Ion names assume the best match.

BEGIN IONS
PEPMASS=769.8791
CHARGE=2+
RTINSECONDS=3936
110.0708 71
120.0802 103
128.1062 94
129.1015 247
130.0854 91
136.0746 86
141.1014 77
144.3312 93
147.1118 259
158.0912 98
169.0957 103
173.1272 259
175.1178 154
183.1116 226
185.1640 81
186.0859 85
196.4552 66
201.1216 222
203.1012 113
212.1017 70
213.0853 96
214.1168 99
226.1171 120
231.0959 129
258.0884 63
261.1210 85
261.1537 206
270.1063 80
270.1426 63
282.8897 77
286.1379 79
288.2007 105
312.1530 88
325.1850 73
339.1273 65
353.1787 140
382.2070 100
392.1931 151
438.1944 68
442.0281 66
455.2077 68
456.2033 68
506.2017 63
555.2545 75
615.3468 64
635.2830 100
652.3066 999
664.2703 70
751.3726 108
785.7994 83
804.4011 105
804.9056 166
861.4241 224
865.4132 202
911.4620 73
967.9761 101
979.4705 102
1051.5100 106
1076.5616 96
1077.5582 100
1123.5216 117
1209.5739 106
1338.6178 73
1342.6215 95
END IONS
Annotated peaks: y1 147.1118; y2 261.1537; y3 392.1931; y4 555.2545; y5 652.3066; y6 751.3726; y7 865.4132; y9 1051.5100; y11 1209.5739; y12 1338.6178; b2 201.1216; y1-H2O 129.1015; y1-NH3 130.0854; y5-NH3 635.2830; b2-H2O 183.1116; b3-H2O 312.1530; a2 173.1272; TE-CO internal 203.1012; TE-H2O internal 213.0853; VN internal 214.1168; TE internal 231.0959; PY internal 261.1210; PYMN internal 506.2017; immonium Y 136.0746
Best match: VTEGTSVNVPYMNK
Conf.: 0.99
Formula: C66H107N17O23S; Theoretical neutral mass: 1537.7446 Da; Precursor mass error: -0.6 ppm; Bonds covered: 10 of 13; Organism: Sparus aurata; Neutral mass: 1537.744 Da

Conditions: The sample analysed here came from Sparus aurata. The protease used was trypsin. The spectra were recorded on Q Exactive.